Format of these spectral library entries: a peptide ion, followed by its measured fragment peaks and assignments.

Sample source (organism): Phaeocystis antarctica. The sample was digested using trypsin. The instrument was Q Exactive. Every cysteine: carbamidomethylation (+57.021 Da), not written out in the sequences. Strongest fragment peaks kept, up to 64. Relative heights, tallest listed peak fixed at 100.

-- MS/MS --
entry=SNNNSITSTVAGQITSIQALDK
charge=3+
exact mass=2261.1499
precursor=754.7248
#m/z | intensidade [%] | atribuição
1245.669 | 7 | 
1244.686 | 15 | y12
1227.663 | 5 | y12-NH3
1173.643 | 22 | y11
1118.587 | 10 | 
1117.597 | 5 | 
1116.613 | 5 | y10
1018.510 | 4 | 
988.566 | 36 | y9
983.474 | 4 | 
966.418 | 4 | 
919.416 | 5 | b9
901.407 | 9 | b9-H2O
884.381 | 8 | 
883.392 | 9 | 
875.481 | 100 | y8
774.433 | 35 | y7
762.378 | 13 | 
731.342 | 4 | b7
714.307 | 4 | b7-NH3
687.402 | 12 | y6
630.292 | 10 | b6
613.262 | 8 | b6-NH3
612.266 | 4 | b6-H2O
595.243 | 5 | 
574.319 | 21 | y5
557.295 | 10 | y5-NH3
519.220 | 4 | 
517.202 | 5 | b5
501.263 | 14 | 
500.181 | 8 | b5-NH3
483.254 | 4 | 
451.202 | 8 | 
446.261 | 26 | y4
442.199 | 5 | 
430.171 | 4 | b4
400.219 | 10 | internal-GQIT
386.240 | 32 | 
375.223 | 10 | y3
366.169 | 9 | 
362.182 | 5 | 
356.192 | 4 | internal-VAGQ
329.181 | 4 | internal-SIQ
325.186 | 4 | 
316.124 | 5 | b3
313.186 | 4 | internal-IQA
298.114 | 8 | b3-H2O
284.160 | 5 | 
272.123 | 4 | 
270.146 | 4 | 
262.140 | 16 | y2
257.124 | 19 | internal-AGQ
243.108 | 4 | 
242.150 | 10 | internal-QI
240.134 | 4 | 
215.139 | 5 | internal-IT
202.082 | 12 | b2
201.123 | 9 | internal-SI
197.127 | 4 | internal-IT-H2O
186.087 | 22 | internal-GQ
175.119 | 4 | 
173.129 | 7 | internal-SI-CO
171.113 | 5 | internal-VA
169.097 | 4 | 
Confidence: almost certain